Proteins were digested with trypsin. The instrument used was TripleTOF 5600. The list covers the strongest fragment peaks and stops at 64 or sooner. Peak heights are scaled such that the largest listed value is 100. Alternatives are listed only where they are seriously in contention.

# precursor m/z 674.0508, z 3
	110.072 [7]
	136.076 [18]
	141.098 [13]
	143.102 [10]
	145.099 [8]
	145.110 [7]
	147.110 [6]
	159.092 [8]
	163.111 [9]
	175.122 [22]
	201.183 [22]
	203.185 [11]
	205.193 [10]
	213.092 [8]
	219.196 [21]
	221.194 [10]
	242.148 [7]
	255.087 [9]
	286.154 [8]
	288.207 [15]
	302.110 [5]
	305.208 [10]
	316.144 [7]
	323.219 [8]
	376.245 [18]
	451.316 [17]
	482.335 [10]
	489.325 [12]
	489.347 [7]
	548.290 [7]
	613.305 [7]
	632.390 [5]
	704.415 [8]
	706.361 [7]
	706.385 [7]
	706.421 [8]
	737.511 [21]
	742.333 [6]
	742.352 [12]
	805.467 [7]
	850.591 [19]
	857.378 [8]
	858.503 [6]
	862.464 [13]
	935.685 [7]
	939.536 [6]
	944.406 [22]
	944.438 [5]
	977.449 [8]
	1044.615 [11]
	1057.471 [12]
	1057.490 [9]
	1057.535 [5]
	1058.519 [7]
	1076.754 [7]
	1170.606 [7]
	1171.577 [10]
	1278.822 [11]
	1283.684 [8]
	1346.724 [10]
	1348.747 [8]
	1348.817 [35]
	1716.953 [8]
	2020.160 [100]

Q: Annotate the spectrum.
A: 136.076 (Y immonium); 175.122 (y1); 286.154 (y2-NH3); 482.335 (b3^2); 613.305 (y4); 737.511 (b1); 742.352 (y5); 850.591 (b2); 857.378 (y6); 935.685 (a3); 944.406 (y7); 1057.490 (y8); 1076.754 (b4); 1278.822 (b6); 1283.684 (y10); 2020.160 (precursor)

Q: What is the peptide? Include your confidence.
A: (+304.21)-K(+304.21)LIISDEYFQR 99%

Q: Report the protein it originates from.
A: DNA replication licensing factor MCM6 (Ahy_A04g020726, A0A445DIN1), residues 753 to 763; number of other genes with the same peptide: 1.

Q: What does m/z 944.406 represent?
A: That's y7 at m/z 944.406, in other words the last 7 residues (SDEYFQR), charge 1+.

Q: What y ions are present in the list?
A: y1, y4, y5, y6, y7, y8 and y10.

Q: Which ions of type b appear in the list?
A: b1, b2, b3, b4 and b6.